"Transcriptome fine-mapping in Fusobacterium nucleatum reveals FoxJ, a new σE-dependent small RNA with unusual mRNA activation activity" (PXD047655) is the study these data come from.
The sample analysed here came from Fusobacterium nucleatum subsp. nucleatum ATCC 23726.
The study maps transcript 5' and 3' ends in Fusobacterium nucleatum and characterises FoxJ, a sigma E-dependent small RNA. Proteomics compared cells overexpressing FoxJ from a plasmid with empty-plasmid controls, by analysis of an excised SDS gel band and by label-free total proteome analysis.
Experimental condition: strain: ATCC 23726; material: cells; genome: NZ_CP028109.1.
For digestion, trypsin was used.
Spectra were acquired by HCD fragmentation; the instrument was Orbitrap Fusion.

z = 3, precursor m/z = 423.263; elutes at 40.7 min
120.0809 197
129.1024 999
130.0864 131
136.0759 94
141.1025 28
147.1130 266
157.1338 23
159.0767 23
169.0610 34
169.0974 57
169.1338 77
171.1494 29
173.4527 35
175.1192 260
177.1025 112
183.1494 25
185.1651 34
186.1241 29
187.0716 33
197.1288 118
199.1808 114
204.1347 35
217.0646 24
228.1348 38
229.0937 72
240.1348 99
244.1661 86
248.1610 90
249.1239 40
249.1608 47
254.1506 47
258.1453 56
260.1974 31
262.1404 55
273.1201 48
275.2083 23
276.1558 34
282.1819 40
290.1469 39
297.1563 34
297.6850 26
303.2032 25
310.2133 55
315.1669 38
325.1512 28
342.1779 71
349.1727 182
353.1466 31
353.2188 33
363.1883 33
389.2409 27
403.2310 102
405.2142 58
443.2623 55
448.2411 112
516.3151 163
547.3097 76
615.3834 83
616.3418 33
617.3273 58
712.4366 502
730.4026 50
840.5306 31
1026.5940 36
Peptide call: IKGEKPVIIDR - 0.99
Mods: none
Molecular formula: C57H102N16O16
Monoisotopic mass: 1266.7660 Da
Intensity explained: 27%
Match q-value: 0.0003
Protein's organism: Fusobacterium nucleatum
Observed mass: 1266.767 Da
Peak annotations:
120.0809 197 none
129.1024 999 none
130.0864 131 none
136.0759 94 none
141.1025 28 b3-H2O++
147.1130 266 none
157.1338 23 none
159.0767 23 none
169.0610 34 none
169.0974 57 none
169.1338 77 none
171.1494 29 none
173.4527 35 none
175.1192 260 y1
177.1025 112 none
183.1494 25 none
185.1651 34 none
186.1241 29 none
187.0716 33 none
197.1288 118 none
199.1808 114 none
204.1347 35 none
217.0646 24 none
228.1348 38 none
229.0937 72 none
240.1348 99 none
244.1661 86 none
248.1610 90 none
249.1239 40 none
249.1608 47 none
254.1506 47 none
258.1453 56 none
260.1974 31 none
262.1404 55 none
273.1201 48 y2-NH3
275.2083 23 none
276.1558 34 none
282.1819 40 b3-NH3
290.1469 39 y2
297.1563 34 internal KGE-H2O
297.6850 26 none
303.2032 25 none
310.2133 55 internal PVI
315.1669 38 internal KGE
325.1512 28 none
342.1779 71 none
349.1727 182 none
353.1466 31 none
353.2188 33 none
363.1883 33 none
389.2409 27 none
403.2310 102 y3
405.2142 58 none
443.2623 55 internal KGEK
448.2411 112 none
516.3151 163 y4
547.3097 76 none
615.3834 83 y5
616.3418 33 none
617.3273 58 none
712.4366 502 y6
730.4026 50 none
840.5306 31 y7
1026.5940 36 y9